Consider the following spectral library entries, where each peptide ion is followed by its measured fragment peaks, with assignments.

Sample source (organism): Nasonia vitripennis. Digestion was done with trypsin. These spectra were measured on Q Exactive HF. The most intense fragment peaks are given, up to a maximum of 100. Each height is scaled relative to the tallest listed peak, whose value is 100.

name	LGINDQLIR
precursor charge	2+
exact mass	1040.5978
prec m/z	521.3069
     Mass   rel_int       Ion
   84.045         1 imm(Q-NH3)
   84.081         4
   86.097       100  imm(L/I)
  101.071         3    imm(Q)
  102.055         2
  110.072         1
  120.081         5
  129.102         7
  131.118         1
  136.076         3
  143.118        13        a2
  147.113         3
  159.091         3
  171.113        14        b2
  175.119        16        y1
  183.113         3
  228.135         3    int IN
  240.135         1
  242.150         2    int QL
  244.165         9
  284.198         2        b3
  285.157         1   int GIN
  288.203         7        y2
  401.287         6        y3
  436.255         1      y7++
  442.195         2
  471.220         2  int INDQ
  512.320         2    y4-NH3
  529.346        12        y4
  550.281         3
  644.373        12        y5
  741.383         4    y6-NH3
  744.350         2
  758.415        46        y6
  769.384         3
  777.412         2
  799.419         2
  871.498         6        y7
  911.499         3    y8-NH3
  928.520        21        y8
Estimated confidence: 99%

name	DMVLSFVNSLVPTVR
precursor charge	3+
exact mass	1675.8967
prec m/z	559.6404
     Mass   rel_int       Ion
  117.091         3
  120.081        33    imm(F)
  124.081        20
  129.102        13
  131.069         6
  133.086        62
  136.075        12
  146.093        12
  147.112         3
  155.098         4
  159.091         3
  169.133         2
  171.076        21
  173.128         9 int LS-CO
  175.119        17        y1
  177.112        24
  183.111         2 int LS-H2O
  185.164         9 int VL-CO
  187.108         2
  187.143         3
  199.179         3
  201.123        12    int LS
  202.082         2    int NS
  207.112         7 int SF-CO
  213.159         4    int VL
  219.079        37        a2
  219.148         7
  221.138         3
  221.189         3
  235.107         3    int SF
  236.647        14      y4++
  247.074        40        b2
  249.157         2
  283.174         2
  295.892         2
  297.157         2
  302.509         5
  315.203         2
  330.180         6 int LSF-H2O
  334.174         3   int SFV
  346.140        21        b3
  348.189         2   int LSF
  375.236         3        y3
  429.252         3
  448.218         2  int SFVN
  454.274         4    y4-H2O
  455.258         6    y4-NH3
  459.225         3        b4
  472.287       100        y4
  515.221         2
  528.247         2    b5-H2O
  549.817         3
  562.226         3
  564.758         3
  571.356        41        y5
  590.286         3
  612.309         3
  630.321         2
  675.314         3    b6-H2O
  684.447        13        y6
  685.438         2
  693.323         2        b6
  729.385         2
  771.469        15        y7
  772.463         7
  867.494         3    y8-H2O
  868.486         4    y8-NH3
  885.516        18        y8
  984.577         6        y9
 1218.685         3       y11
Estimated confidence: 99%

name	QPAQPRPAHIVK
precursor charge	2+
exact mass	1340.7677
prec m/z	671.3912
     Mass   rel_int       Ion
  110.072         5    imm(H)
  129.102         9    y1-H2O
  130.086         3    y1-NH3
  147.113         7        y1
  173.128         4
  175.119         8
  198.124         1        a2
  200.103         3    int AQ
  208.108         6    b2-H2O
  215.277         1
  228.170         1    y2-H2O
  240.134         1
  246.181        15        y2
  279.145         1    b3-H2O
  297.155         5        b3
  359.264         5        y3
  368.192         3
  407.201         1    b4-H2O
  408.187         3    b4-NH3
  414.205         1
  425.216         1        b4
  431.720         1
  444.297         1
  469.751         7
  483.257         4  b9-H2O++
  483.748        38  b9-NH3++
  492.260         4      b9++
  496.251         1
  525.801         3
  526.292         5
  531.304         1
  539.799         9 b10-H2O++
  540.292        17 b10-NH3++
  575.826         3
  581.276         1
  589.334        11 b11-H2O++
  589.828        11 b11-NH3++
  598.337         9     b11++
  607.356         2     y11++
  607.861         3 y11++ M+1
  613.276         1
  638.789        14
  652.355         1
  653.340        10
  653.875         7
  661.335         1    b6-NH3
  662.385        67 precursor-H2O++
  662.881       100 precursor-NH3++
  664.411         1        y6
  829.424         6    b8-NH3
  900.549         1
  917.565         8        y8
  966.490        11    b9-NH3
  983.521         3        b9
 1045.627         1        y9
 1051.584         4
 1068.606         3       a10
 1079.570         7   b10-NH3
 1096.601         5       b10
 1116.659         7       y10
 1178.638         1   b11-NH3
Estimated confidence: 99%

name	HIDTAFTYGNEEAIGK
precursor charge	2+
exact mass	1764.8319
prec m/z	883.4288
     Mass   rel_int       Ion
  129.102        33    y1-H2O
  130.085         9    y1-NH3
  136.076        15    imm(Y)
  138.065         4
  147.113        15        y1
  155.080         3
  175.118        11
  178.133        12
  186.123        13    y2-H2O
  200.101         4
  204.084         5
  204.134        52        y2
  221.127        11
  223.155       100        a2
  226.117         3
  227.113         4
  232.074         8
  249.159         4
  251.123         4
  251.150        70        b2
  252.108         5
  277.151         3
  286.116         3
  303.110        14
  304.161         5
  317.218        20        y3
  348.167        18    b3-H2O
  366.176        16        b3
  388.253        18        y4
  449.208         4    b4-H2O
  467.221         5        b4
  517.294        10        y5
  520.253        16    b5-H2O
  521.250         4
  538.263        21        b5
  547.243         8
  565.220         4
  572.247         4
  625.272         5     b11++
  625.779         5 b11++ M+1
  637.301        10
  646.326         9
  685.331        26        b6
  686.309         9
  703.317        38
  765.364        16
  766.349         4
  768.357         9    b7-H2O
  777.335         4
  784.386        12
  786.372        14        b7
  817.408        23        y8
  864.377         8
  867.413         4
  874.410        19 precursor-H2O++
  874.923        28 precursor-NH3++
  912.419         9
  931.428         9    b8-H2O
  949.436        14        b8
  980.466        20        y9
  982.446        10
  999.445         4
 1006.456        10        b9
 1011.419         9
 1041.517        15
 1042.507         4
 1046.503         3
 1056.473        10
 1081.510        23       y10
 1098.539        27
 1099.523        10
 1110.471         5
 1113.493         9
 1120.509         4       b10
 1145.502         3
 1159.491         5
 1160.509         4
 1169.564        11
 1170.537        12
 1181.508         5
 1199.490         4
 1227.537         9
 1228.580        31       y11
 1249.548         4       b11
 1270.622        14
 1271.610         4
 1284.583        17
 1285.570         5
 1299.615        13       y12
 1348.598         4
 1349.586         5
 1378.593        10       b12
 1400.660        12       y13
 1449.630        28       b13
 1498.671         5   y14-NH3
 1515.694        60       y14
 1562.716        18       b14
 1563.694        11
 1567.776         5
 1628.755         9       y15
Estimated confidence: 90%

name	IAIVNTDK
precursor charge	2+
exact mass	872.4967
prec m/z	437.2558
     Mass   rel_int       Ion
   69.071         3
   70.066         9
   72.081        10    imm(V)
   74.061         4    imm(T)
   84.045         9
   84.081         9 imm(K-NH3)
   86.097       100  imm(L/I)
   87.056         3    imm(N)
   88.040         2    imm(D)
  101.071         2
  102.055         3
  104.053         2
  110.071         7
  115.087         2
  116.017         4
  120.081        11
  129.102        15    y1-H2O
  130.086         6    y1-NH3
  133.043         4
  136.075         9
  143.118         2
  145.098         2
  147.113        11        y1
  157.133        20        a2
  159.112         6
  170.092         3
  173.129         2
  175.119         9
  183.113         2
  185.128        17        b2
  185.165         4 int IV-CO
  187.107         3
  187.144         2
  189.087         2 int TD-CO
  198.088         2 int NT-H2O
  199.180         7
  201.124         2
  204.134         3
  207.113         2
  213.160         2    int IV
  215.138         4
  216.098         3    int NT
  217.081         4    int TD
  223.155         2
  227.175         2
  238.616         2
  240.098         2
  241.129         1
  243.134         2
  251.149         3
  260.197         2
  262.139         2        y2
  269.125         2
  322.187         4
  328.189         1
  338.186         2
  363.185         3        y3
  371.231         2
  381.200         2
  399.740         2
  402.229         2
  421.201         1
  421.256         3
  428.250         4 precursor-H2O++
  442.239         2
  477.228         8        y4
  488.305         2
  536.316         1
  543.313         2
  550.292         2
  551.290         2
  572.313         2
  576.297         9        y5
  587.379         5
  619.352         1
  658.415         3
  689.381        11        y6
  760.418         5        y7
Estimated confidence: 99%

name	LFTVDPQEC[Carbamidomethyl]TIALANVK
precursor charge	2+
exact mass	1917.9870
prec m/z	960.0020
     Mass   rel_int       Ion
  136.075         4
  147.112         8        y1
  173.128        14 int TV-CO
  183.113         3 int TV-H2O
  201.123        12    int TV
  204.134         2
  226.118        13    int PQ
  230.076         4
  231.113         3 int FT-H2O
  233.164        39        a2
  244.165         5
  246.180         5        y2
  249.123         9    int FT
  258.109         3    int QE
  261.159        47        b2
  291.165         6
  298.139         3 int TVD-H2O
  299.171         2   int LAN
  302.502         2
  316.149        28   int TVD
  318.181         5
  329.154         2
  330.180         4
  341.146         4   int DPQ
  343.199         2    y3-NH3
  344.149         2
  344.196        40    b3-H2O
  355.161        11   int PQE
  358.173         2
  360.223        12        y3
  362.207        42        b3
  415.271        10
  431.261        22        y4
  433.282         3
  443.265        11    b4-H2O
  445.207         4
  459.223         3
  463.217        10  int FTVD
  470.188         5  int DPQE
  470.257         2
  515.192         4 int PQEC[Carbamidomethyl]
  535.286        25
  544.344        16        y5
  558.292        17    b5-H2O
  576.304        10        b5
  598.227         3
  614.817         3 y11-H2O++
  615.383        30        y6
  663.344         2 y12-H2O++
  663.843         7 y12-NH3++
  672.352        52     y12++
  705.391         2
  711.312         4
  728.462         8        y7
  729.319         6 int PQEC[Carbamidomethyl]TI
  729.860         6     y13++
  782.350         2
  800.355         8
  801.381         2
  829.518         8        y8
  830.374         3
  830.532         2
  844.348         2
  865.427         3
  913.431         6    b8-NH3
  915.383         6
  943.468         6
  944.457         2
  950.982         2
  952.470         5
  978.514         2
  984.480         4
  989.542        21        y9
 1028.452         3
 1056.554         5
 1081.512         2
 1083.531         4
 1098.527         3
 1099.508         6
 1100.549         5
 1118.585        21       y10
 1197.600         7
 1216.583         3
 1223.612         3
 1229.620         5   y11-NH3
 1240.627         5
 1241.609         2
 1246.641         7       y11
 1273.588         6
 1274.611         2
 1312.627         3
 1325.687         4   y12-H2O
 1326.656         6
 1343.697       100       y12
 1358.698         8
 1386.683        22
 1441.704         4   y13-NH3
 1458.724        39       y13
 1557.782         8       y14
 1658.845         7       y15
Estimated confidence: 99%